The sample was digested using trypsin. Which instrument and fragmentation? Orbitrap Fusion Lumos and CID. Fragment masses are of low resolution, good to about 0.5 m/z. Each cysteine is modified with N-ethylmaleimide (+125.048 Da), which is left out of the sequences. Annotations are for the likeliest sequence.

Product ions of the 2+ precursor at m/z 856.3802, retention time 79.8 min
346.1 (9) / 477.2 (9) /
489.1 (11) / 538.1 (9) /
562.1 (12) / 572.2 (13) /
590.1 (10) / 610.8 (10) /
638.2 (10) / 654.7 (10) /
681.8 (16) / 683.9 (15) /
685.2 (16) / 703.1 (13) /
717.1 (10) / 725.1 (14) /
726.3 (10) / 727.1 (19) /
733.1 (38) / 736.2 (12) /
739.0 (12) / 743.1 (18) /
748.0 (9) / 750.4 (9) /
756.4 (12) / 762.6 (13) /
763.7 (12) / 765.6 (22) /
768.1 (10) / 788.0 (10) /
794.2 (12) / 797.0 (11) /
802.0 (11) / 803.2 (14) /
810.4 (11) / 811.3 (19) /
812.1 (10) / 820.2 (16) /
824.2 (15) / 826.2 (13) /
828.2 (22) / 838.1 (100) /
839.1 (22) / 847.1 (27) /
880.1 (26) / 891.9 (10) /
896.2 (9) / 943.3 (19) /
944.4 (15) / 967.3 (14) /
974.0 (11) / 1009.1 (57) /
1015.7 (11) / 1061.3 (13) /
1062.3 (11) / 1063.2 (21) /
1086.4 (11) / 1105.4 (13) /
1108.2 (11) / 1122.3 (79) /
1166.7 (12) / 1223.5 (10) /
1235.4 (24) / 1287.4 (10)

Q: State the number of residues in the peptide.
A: Residue count: 13.

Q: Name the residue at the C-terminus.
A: Lysine [K].

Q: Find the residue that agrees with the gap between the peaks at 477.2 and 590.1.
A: The two peaks differ by 112.9; this matches leucine or isoleucine (L/I), residue mass 113.1.

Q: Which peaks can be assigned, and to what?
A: 489.1 [y3 +NCK] | 733.1 [y5 +DE] | 880.1 [y6 +M(ox)] | 1009.1 [y7 +E] | 1122.3 [y8 +L] | 1235.4 [y9 +L] | 477.2 [b4] | 590.1 [b5 +L] | 1223.5 [b10] | 572.2 [b5-H2O] | 685.2 [b6-H2O] | 847.1 [prec-H2O++]

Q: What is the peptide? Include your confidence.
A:
#1 FTDLLLEM(ox)DENCK [0.99]

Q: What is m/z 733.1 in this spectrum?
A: The m/z 733.1 peak is y5, meaning the last 5 residues (DENCK), charge 1+.

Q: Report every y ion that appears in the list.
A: y3, y5, y6, y7, y8 and y9.

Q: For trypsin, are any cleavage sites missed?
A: It has none.

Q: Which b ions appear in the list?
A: b4, b5 and b10.